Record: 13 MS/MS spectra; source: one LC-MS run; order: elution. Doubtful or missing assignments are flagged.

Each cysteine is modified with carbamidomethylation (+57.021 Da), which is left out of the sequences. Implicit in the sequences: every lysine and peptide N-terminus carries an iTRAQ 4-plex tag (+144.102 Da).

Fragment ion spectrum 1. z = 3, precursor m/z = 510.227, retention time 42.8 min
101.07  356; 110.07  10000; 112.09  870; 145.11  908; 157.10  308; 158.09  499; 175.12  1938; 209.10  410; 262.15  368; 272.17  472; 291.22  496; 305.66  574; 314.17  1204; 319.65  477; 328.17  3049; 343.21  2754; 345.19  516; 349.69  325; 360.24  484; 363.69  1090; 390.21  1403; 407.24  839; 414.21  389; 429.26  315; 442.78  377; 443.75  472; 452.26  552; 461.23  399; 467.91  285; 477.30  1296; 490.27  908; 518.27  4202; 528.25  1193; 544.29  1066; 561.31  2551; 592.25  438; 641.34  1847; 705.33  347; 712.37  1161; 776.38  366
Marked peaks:
* 110.07 = imm H
* 518.27 = b(4)
* 328.17 = b(5)^2
* 175.12 = y(1)
* 390.21 = b(3)
* 363.69 = b(6)^2
* 145.11 = tag ion
* 490.27 = a(4)
* 112.09 = imm R-NH3
* 345.19 = y(3)-CH4SO
* 158.09 = y(1)-NH3
* 319.65 = b(5)-NH3^2
* 592.25 = y(5)-H3PO4
* 209.10 = int(HA)
* 262.15 = y(2)
* 776.38 = y(7)-H3PO4
* 101.07 = imm Q
* 705.33 = y(6)-H3PO4
Likeliest peptide: SSAQHALNS(ph)M(ox)SR
Assignment confidence: probable
Also possible: SSAQHALNSM(ox)S(ph)R - outside chance
Same sequence; the site is what is uncertain.

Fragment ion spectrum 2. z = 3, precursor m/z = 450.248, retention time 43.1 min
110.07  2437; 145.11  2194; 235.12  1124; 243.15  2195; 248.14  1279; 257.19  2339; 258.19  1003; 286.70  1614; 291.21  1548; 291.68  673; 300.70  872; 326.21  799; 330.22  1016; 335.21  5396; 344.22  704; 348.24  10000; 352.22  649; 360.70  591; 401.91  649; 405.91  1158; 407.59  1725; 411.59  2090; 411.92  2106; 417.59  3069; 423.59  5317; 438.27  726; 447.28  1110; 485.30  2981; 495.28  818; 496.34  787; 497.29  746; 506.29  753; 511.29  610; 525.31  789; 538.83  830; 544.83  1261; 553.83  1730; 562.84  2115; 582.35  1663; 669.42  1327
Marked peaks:
* 348.24 = y(2)
* 335.21 = b(5)-H3PO4^2
* 417.59 = precursor-H3PO4^3
* 485.30 = y(3)
* 110.07 = imm H
* 257.19 = b(3)^2
* 243.15 = y(3)^2
* 145.11 = tag ion
* 582.35 = y(4)
* 291.21 = y(1)
* 669.42 = b(5)-H3PO4
* 235.12 = int(PH)
* 258.19 = b(1)
* 300.70 = b(4)^2
* 496.34 = b(3)-NH3
* 497.29 = y(8)-H3PO4^2
* 291.68 = y(4)^2
Likeliest peptide: LVRSS(ph)PHGK
Assignment confidence: secure

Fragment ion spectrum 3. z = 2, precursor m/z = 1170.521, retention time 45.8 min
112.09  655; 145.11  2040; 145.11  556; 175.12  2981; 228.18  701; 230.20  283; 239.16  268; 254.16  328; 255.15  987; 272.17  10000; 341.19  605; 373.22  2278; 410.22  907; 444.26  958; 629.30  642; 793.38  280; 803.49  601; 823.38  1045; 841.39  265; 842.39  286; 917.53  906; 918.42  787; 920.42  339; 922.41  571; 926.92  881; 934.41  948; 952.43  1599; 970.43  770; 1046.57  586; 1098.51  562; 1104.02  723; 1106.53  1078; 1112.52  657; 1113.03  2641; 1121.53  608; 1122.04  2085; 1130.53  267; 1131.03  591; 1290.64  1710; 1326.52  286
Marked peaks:
* 272.17 = y(2)
* 175.12 = y(1)
* 373.22 = b(2)
* 145.11 = tag ion
* 1290.64 = b(9)
* 952.43 = y(9)-H3PO4
* 823.38 = y(8)-H3PO4
* 255.15 = y(2)-NH3
* 444.26 = b(3)
* 917.53 = b(6)
* 112.09 = imm R-NH3
* 629.30 = y(6)-H3PO4
* 1121.53 = precursor-H3PO4^2
* 341.19 = y(3)-H3PO4
* 803.49 = b(5)
* 1046.57 = b(7)
* 254.16 = y(2)-H2O
* 842.39 = b(13)-NH3^2
* 230.20 = a(1)
Likeliest peptide: IDASKNEEDEGHSNSS(ph)PR
Assignment confidence: secure

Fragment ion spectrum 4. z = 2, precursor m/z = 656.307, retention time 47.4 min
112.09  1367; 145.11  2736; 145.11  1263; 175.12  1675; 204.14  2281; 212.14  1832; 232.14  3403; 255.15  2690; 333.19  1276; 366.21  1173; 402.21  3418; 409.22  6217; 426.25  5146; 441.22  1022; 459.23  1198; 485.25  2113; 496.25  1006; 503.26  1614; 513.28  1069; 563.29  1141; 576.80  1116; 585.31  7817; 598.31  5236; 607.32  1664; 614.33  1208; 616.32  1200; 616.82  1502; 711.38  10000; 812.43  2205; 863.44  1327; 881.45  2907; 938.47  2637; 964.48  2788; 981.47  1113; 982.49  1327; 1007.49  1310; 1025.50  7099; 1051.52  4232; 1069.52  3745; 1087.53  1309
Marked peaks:
* 711.38 = y(7)
* 409.22 = y(4)-NH3
* 426.25 = y(4)
* 402.21 = b(3)-H3PO4
* 232.14 = b(1)
* 881.45 = y(9)-H3PO4
* 145.11 = tag ion
* 255.15 = y(2)-NH3
* 204.14 = a(1)
* 812.43 = y(8)
* 175.12 = y(1)
* 607.32 = precursor-H3PO4^2
* 503.26 = b(4)-H3PO4
* 112.09 = imm R-NH3
* 982.49 = y(10)-H3PO4
* 333.19 = b(2)
* 614.33 = y(6)
* 513.28 = y(5)
* 496.25 = y(5)-NH3
Likeliest peptide: STS(ph)TPTSPGPR
Assignment confidence: probable
Also possible: STST(ph)PTSPGPR - outside chance
Same sequence; the site is what is uncertain.

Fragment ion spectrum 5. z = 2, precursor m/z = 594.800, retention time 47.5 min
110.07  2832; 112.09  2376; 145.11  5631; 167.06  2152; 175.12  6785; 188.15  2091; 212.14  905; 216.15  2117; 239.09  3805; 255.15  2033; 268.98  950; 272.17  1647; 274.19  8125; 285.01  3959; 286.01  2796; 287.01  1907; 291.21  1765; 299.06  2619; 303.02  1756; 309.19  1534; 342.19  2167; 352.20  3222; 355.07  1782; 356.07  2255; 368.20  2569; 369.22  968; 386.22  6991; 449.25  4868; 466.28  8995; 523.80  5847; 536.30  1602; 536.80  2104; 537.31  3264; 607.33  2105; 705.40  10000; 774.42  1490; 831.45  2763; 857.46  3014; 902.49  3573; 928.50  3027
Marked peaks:
* 705.40 = y(7)
* 466.28 = y(4)
* 386.22 = b(3)-H3PO4
* 175.12 = y(1)
* 145.11 = tag ion
* 449.25 = y(4)-NH3
* 537.31 = y(5)
* 352.20 = y(3)-NH3
* 112.09 = imm R-NH3
* 216.15 = b(1)
* 188.15 = a(1)
* 255.15 = y(2)-NH3
* 272.17 = y(2)
* 774.42 = y(8)-H3PO4
* 369.22 = y(3)
Likeliest peptide: ATS(ph)PAAPPPR
Assignment confidence: secure

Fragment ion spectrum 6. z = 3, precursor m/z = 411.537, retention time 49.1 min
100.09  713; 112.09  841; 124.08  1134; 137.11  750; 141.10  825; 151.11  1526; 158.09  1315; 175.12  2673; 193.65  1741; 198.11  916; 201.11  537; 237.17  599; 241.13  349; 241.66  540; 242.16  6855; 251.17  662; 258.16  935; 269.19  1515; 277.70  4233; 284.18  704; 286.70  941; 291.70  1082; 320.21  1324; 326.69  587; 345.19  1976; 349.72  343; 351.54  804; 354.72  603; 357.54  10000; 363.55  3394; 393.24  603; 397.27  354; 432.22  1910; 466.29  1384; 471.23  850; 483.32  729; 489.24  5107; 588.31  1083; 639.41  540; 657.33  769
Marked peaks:
* 242.16 = b(3)-H3PO4^2
* 489.24 = y(5)-CH4SO
* 175.12 = y(1)
* 345.19 = y(3)-CH4SO
* 432.22 = y(4)-CH4SO
* 151.11 = b(1)^2
* 320.21 = b(5)-H3PO4^2
* 158.09 = y(1)-NH3
* 588.31 = y(6)-CH4SO
* 291.70 = b(4)-H3PO4^2
* 258.16 = y(2)-CH4SO
* 112.09 = imm R-NH3
* 483.32 = b(3)-H3PO4
* 639.41 = b(5)-H3PO4
* 397.27 = b(2)-NH3
Likeliest peptide: RLS(ph)VGSSM(ox)R
Assignment confidence: probable

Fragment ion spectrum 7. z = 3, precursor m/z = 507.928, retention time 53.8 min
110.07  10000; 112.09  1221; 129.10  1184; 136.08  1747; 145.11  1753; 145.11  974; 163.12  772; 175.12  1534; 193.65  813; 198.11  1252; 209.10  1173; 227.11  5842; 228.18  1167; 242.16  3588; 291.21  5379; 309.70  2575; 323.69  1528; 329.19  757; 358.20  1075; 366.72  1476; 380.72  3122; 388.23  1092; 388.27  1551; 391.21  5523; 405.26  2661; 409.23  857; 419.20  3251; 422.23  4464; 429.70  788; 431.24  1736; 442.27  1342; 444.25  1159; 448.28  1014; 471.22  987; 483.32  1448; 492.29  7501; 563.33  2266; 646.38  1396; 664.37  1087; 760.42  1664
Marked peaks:
* 492.29 = y(3)
* 291.21 = y(1)
* 242.16 = b(3)-H3PO4^2
* 380.72 = b(5)-H3PO4^2
* 405.26 = y(2)
* 563.33 = y(4)
* 145.11 = tag ion
* 136.08 = imm Y
* 431.24 = b(6)-H3PO4^2
* 760.42 = b(5)-H3PO4
* 323.69 = b(4)-H3PO4^2
* 483.32 = b(3)-H3PO4
* 646.38 = b(4)-H3PO4
* 112.09 = imm R-NH3
* 388.23 = y(2)-NH3
* 664.37 = y(5)
* 471.22 = b(6)-H2O^2
* 429.70 = b(5)^2
Likeliest peptide: RLS(ph)YNTASNK
Assignment confidence: secure

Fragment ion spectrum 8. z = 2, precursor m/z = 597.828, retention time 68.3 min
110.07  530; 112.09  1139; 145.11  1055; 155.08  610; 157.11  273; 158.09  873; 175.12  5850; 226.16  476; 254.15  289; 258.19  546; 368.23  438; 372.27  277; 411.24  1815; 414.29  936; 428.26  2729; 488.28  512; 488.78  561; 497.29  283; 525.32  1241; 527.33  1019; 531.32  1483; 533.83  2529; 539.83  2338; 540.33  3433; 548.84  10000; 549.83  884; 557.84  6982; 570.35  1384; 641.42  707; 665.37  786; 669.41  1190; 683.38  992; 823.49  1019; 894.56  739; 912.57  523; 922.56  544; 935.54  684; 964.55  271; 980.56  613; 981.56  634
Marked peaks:
* 548.84 = precursor-H3PO4^2
* 175.12 = y(1)
* 428.26 = y(4)
* 411.24 = y(4)-NH3
* 570.35 = b(4)-H3PO4
* 669.41 = b(5)-H3PO4
* 112.09 = imm R-NH3
* 145.11 = tag ion
* 527.33 = y(5)
* 823.49 = b(7)-H3PO4
* 683.38 = y(7)-H3PO4
* 414.29 = b(2)
* 158.09 = y(1)-NH3
* 155.08 = int(PG)
* 258.19 = b(1)
* 922.56 = b(8)-H3PO4
* 254.15 = int(VPG)
* 157.11 = y(1)-H2O
Likeliest peptide: LRSS(ph)VPGVR
Assignment confidence: favoured
Also possible: LRS(ph)SVPGVR - outside chance
Same sequence; the site is what is uncertain.

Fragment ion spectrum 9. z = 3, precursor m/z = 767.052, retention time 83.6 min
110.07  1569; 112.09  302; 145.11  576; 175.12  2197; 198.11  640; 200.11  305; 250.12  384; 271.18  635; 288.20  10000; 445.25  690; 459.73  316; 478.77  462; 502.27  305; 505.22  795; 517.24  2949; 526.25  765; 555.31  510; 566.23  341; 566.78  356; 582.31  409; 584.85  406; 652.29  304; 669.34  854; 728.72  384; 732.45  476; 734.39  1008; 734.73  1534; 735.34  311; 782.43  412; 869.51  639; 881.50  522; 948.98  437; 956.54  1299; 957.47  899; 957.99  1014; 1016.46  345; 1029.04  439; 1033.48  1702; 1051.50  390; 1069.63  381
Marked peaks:
* 288.20 = y(2)
* 517.24 = b(8)-H3PO4^2
* 175.12 = y(1)
* 1033.48 = b(8)-H3PO4
* 110.07 = imm H
* 734.73 = precursor-H3PO4^3 iso1
* 956.54 = y(7)
* 734.39 = precursor-H3PO4^3
* 445.25 = int(KGD)
* 869.51 = y(6)
* 271.18 = y(2)-NH3
* 145.11 = tag ion
* 555.31 = b(4)-H3PO4
* 732.45 = y(5)
* 478.77 = y(7)^2
* 582.31 = int(HKGD)
* 584.85 = y(9)^2
* 1069.63 = y(8)
* 566.78 = b(9)-H3PO4^2
* 566.23 = b(8)^2
* 459.73 = b(7)-H3PO4^2
* 112.09 = imm R-NH3
Likeliest peptide: RQGS(ph)FSEDVISHKGDLR
Assignment confidence: favoured
Also possible: RQGSFS(ph)EDVISHKGDLR - outside chance
Same sequence; the site is what is uncertain.

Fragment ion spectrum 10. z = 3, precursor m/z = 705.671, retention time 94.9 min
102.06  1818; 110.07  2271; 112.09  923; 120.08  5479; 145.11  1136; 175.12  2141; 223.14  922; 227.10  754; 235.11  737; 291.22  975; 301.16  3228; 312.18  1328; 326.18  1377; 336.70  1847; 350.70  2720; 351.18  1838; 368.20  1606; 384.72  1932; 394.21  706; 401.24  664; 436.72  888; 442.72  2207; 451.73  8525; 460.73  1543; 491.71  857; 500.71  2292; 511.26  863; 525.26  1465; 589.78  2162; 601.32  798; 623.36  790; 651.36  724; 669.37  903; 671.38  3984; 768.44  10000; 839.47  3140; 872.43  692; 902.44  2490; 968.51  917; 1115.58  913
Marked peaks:
* 768.44 = y(8)
* 451.73 = b(8)-H3PO4^2
* 120.08 = imm F
* 671.38 = y(7)
* 301.16 = b(5)-H3PO4^2
* 839.47 = y(9)
* 350.70 = b(6)-H3PO4^2
* 902.44 = b(8)-H3PO4
* 500.71 = b(8)^2
* 589.78 = b(10)-H3PO4^2
* 384.72 = y(8)^2
* 102.06 = imm E
* 368.20 = int(PGGR)
* 525.26 = b(9)-H3PO4^2
* 145.11 = tag ion
* 112.09 = imm R-NH3
* 223.14 = b(3)^2
* 968.51 = y(10)
* 1115.58 = y(11)
* 491.71 = b(8)-H2O^2
* 601.32 = b(5)-H3PO4
* 394.21 = b(7)-H3PO4^2
* 401.24 = y(4)
Likeliest peptide: GSRSS(ph)VSDFEAPGGRPSVV
Assignment confidence: favoured
Also possible: GSRS(ph)SVSDFEAPGGRPSVV - outside chance
Same sequence; the site is what is uncertain.

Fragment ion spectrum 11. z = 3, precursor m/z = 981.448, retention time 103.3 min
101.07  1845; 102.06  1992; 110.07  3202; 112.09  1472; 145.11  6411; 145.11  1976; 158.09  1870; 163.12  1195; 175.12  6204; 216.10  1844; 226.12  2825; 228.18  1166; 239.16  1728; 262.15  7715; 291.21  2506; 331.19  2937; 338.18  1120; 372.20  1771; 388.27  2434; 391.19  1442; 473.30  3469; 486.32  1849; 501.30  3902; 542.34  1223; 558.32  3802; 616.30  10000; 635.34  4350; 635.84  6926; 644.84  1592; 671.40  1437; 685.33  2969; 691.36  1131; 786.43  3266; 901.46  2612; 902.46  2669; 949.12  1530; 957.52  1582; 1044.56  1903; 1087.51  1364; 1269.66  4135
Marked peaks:
* 616.30 = y(5)
* 262.15 = y(2)
* 145.11 = tag ion
* 175.12 = y(1)
* 635.34 = y(10)-H3PO4^2
* 1269.66 = y(10)-H3PO4
* 501.30 = b(3)
* 558.32 = b(4)
* 473.30 = a(3)
* 786.43 = b(6)
* 685.33 = y(6)-H3PO4
* 331.19 = b(1)
* 226.12 = int(PQ)
* 902.46 = b(7) iso1
* 901.46 = b(7)
* 102.06 = imm E
* 1044.56 = y(8)-H3PO4
* 158.09 = y(1)-NH3
* 101.07 = imm Q
* 216.10 = int(SQ)
* 957.52 = y(7)-H3PO4
* 112.09 = imm R-NH3
* 391.19 = y(3)
* 671.40 = b(5)
Likeliest peptide: WGLGLDDEGSSQGEPQSKS(ph)PQESR
Assignment confidence: secure

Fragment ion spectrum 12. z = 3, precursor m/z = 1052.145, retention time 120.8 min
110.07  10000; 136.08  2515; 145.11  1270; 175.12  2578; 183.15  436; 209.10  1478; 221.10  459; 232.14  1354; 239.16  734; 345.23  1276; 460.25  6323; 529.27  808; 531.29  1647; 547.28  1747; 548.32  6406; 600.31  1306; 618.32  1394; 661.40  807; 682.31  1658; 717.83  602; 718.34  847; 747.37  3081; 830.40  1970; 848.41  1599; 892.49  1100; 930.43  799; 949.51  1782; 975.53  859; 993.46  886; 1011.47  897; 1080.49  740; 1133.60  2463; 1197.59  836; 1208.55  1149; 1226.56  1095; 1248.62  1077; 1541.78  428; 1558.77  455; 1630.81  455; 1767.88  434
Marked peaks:
* 110.07 = imm H
* 548.32 = y(4)
* 460.25 = b(3)
* 747.37 = b(6)
* 175.12 = y(1)
* 136.08 = imm Y
* 1133.60 = y(11)-CH4SO
* 830.40 = b(7)-H2O
* 547.28 = b(4)
* 682.31 = b(11)^2
* 531.29 = y(4)-NH3
* 848.41 = b(7)
* 209.10 = int(HA)
* 618.32 = b(5)
* 232.14 = b(1)
* 600.31 = b(5)-H2O
* 345.23 = b(2)
* 145.11 = tag ion
* 1208.55 = b(10)-H2O
* 892.49 = y(8)
* 1226.56 = b(10)
* 1248.62 = y(12)-CH4SO
* 1011.47 = b(8)
* 993.46 = b(8)-H2O
* 975.53 = y(9)-CH4SO
* 718.34 = b(12)^2 iso1
* 1197.59 = y(11)
* 529.27 = b(4)-H2O
* 661.40 = y(5)
* 930.43 = b(16)-H3PO4^2
* 1080.49 = b(9)-H2O
* 717.83 = b(12)^2
Likeliest peptide: SLDSAETYSQHAQS(ph)LDGTM(ox)GSSIPLYR
Assignment confidence: secure

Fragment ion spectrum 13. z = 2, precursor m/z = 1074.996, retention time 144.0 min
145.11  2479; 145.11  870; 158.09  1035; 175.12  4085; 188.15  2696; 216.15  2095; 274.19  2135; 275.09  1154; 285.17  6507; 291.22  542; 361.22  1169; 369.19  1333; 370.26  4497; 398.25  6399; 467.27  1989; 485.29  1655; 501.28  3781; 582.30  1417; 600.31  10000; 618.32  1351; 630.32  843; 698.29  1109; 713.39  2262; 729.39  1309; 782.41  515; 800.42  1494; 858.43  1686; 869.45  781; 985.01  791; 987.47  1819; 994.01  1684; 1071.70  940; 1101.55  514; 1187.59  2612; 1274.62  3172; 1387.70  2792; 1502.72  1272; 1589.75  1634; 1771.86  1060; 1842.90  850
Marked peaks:
* 600.31 = b(5)-H3PO4
* 285.17 = b(2)-H3PO4
* 398.25 = b(3)-H3PO4
* 175.12 = y(1)
* 501.28 = y(5)-CH4SO
* 1274.62 = y(12)-CH4SO
* 1387.70 = y(13)-CH4SO
* 188.15 = a(1)
* 1187.59 = y(11)-CH4SO
* 145.11 = tag ion
* 713.39 = b(6)-H3PO4
* 274.19 = y(2)
* 216.15 = b(1)
* 987.47 = y(9)-CH4SO
* 858.43 = y(8)-CH4SO
* 485.29 = b(4)-H3PO4
* 800.42 = b(7)-H3PO4
* 729.39 = y(7)-CH4SO
* 361.22 = y(3)
* 698.29 = b(5)
* 158.09 = y(1)-NH3
* 630.32 = y(6)-CH4SO
Likeliest peptide: AS(ph)LSDLSSLEEVEGM(ox)SVR
Assignment confidence: secure

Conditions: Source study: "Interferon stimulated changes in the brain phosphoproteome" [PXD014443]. Species: Mus musculus. Conditions of this sample: material: primary astrocytes; extract: singly phosphorylated peptides; fraction: 2. Proteolysis: trypsin. Acquired on Q Exactive.